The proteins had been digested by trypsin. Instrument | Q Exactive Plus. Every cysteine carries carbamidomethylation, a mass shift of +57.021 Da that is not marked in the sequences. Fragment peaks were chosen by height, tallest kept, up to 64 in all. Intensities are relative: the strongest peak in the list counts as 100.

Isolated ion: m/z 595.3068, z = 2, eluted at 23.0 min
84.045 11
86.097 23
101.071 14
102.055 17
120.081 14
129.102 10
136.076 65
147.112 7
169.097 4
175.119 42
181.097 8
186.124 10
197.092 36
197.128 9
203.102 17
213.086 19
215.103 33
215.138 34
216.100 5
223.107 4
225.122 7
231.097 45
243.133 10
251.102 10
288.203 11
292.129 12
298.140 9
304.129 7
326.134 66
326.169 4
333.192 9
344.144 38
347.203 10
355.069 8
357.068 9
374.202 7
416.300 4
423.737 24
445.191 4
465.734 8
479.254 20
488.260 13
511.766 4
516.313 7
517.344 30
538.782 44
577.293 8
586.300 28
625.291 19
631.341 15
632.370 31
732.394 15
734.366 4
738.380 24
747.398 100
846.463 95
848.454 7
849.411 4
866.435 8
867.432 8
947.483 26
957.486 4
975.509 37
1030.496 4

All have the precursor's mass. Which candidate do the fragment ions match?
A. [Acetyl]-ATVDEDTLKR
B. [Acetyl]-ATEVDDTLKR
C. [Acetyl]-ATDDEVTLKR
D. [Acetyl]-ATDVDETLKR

The answer is B. Ion types: b and y; matched: 8 for A, 13 for B, 7 for C and 7 for D.

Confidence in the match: very high, 99%
Annotated peaks: immonium E-H2O at 84.045 | immonium L/I at 86.097 | immonium E at 102.055 | y1 at 175.119 | b2-H2O at 197.092 | internal TL-H2O at 197.128 | internal TE-CO at 203.102 | internal TE-H2O at 213.086 | b2 at 215.103 | internal TL at 215.138 | internal TE at 231.097 | b3-H2O at 326.134 | b3 at 344.144 | y6²⁺ at 374.202 | y3 at 416.300 | y7²⁺ at 423.737 | internal TEVD at 445.191 | y8-H2O²⁺ at 479.254 | y8²⁺ at 488.260 | y4 at 517.344 | y9²⁺ at 538.782 | parent-H2O²⁺ at 586.300 | y5 at 632.370 | y6 at 747.398 | y7 at 846.463 | y8 at 975.509